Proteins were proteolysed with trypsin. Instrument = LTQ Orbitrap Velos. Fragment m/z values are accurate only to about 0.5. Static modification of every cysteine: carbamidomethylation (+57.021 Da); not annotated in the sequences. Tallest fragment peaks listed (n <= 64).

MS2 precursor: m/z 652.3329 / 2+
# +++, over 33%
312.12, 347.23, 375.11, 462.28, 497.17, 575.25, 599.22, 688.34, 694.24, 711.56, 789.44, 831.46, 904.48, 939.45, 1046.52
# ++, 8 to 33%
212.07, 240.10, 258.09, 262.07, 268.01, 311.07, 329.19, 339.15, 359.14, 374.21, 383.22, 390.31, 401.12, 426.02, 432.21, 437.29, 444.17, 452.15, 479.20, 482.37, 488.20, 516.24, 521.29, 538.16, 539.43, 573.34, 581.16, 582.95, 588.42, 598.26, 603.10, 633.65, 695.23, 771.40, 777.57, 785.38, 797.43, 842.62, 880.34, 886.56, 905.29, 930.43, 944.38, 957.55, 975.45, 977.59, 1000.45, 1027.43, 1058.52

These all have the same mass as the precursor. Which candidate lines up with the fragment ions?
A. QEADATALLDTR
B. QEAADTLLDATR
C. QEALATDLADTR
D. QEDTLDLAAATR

Option B, QEAADTLLDATR.

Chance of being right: 99%
Fragment matches:
m/z 497.17: b5-H2O
m/z 789.44: y7
m/z 462.28: y4
m/z 575.25: y5
m/z 347.23: y3
m/z 1046.52: y10
m/z 939.45: b9-H2O
m/z 688.34: y6
m/z 904.48: y8
m/z 599.22: b6-NH3
m/z 312.12: b3-NH3
m/z 311.07: b3-H2O
m/z 771.40: y7-H2O
m/z 598.26: b6-H2O
m/z 240.10: b2-H2O
m/z 488.20: y9 2+
m/z 258.09: b2
m/z 383.22: b4-NH3
m/z 588.42: y11 2+
m/z 957.55: b9 or y9-H2O
m/z 1000.45: a10
m/z 329.19: b3 or y3-H2O
m/z 905.29: y8 iso1
m/z 444.17: y4-H2O
m/z 975.45: y9